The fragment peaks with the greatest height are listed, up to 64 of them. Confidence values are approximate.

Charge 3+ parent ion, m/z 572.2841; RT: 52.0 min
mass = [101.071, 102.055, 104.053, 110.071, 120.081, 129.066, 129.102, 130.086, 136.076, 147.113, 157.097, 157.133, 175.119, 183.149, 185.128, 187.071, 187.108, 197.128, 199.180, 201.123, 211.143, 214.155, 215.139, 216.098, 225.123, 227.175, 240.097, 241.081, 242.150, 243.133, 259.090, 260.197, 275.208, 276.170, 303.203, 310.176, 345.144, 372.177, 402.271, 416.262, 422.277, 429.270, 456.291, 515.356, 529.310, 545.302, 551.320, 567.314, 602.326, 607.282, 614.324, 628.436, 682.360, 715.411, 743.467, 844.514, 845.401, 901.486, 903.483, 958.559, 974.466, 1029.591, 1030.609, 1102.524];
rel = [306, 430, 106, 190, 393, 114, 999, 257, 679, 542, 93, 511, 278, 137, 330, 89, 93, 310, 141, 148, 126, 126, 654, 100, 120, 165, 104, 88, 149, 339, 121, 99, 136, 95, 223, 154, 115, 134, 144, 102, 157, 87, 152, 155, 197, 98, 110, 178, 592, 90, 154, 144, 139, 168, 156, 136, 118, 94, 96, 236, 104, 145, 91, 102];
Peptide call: LEELQQEYMEFKK - 99%
PTMs: none; Chemical formula: C77H119N17O25S; Calculated monoisotopic mass: 1713.8284 Da; Precursor error: +1.2 ppm; Intensity explained: 44%; Backbone bonds with an ion: 9 of 12; Residues whose order the peaks leave open: L1-E2, L4-Q5, E7-Y8
Interpreted peaks:
m/z 129.102: y1-H2O
m/z 136.076: imm. Y
m/z 215.139: a2
m/z 147.113: y1
m/z 102.055: imm. E
m/z 120.081: imm. F
m/z 243.133: b2
m/z 101.071: imm. Q
m/z 130.086: y1-NH3
m/z 422.277: y3
m/z 682.360: y5
m/z 275.208: y2
m/z 372.177: b3
m/z 225.123: b2-H2O
m/z 551.320: y4
m/z 104.053: imm. M
m/z 974.466: y7
m/z 1102.524: y8
m/z 607.282: y9-NH3²⁺

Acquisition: Species of origin: Drosophila melanogaster. Protease for the digest: trypsin. The instrument in this experiment was Q Exactive; ions were fragmented by HCD.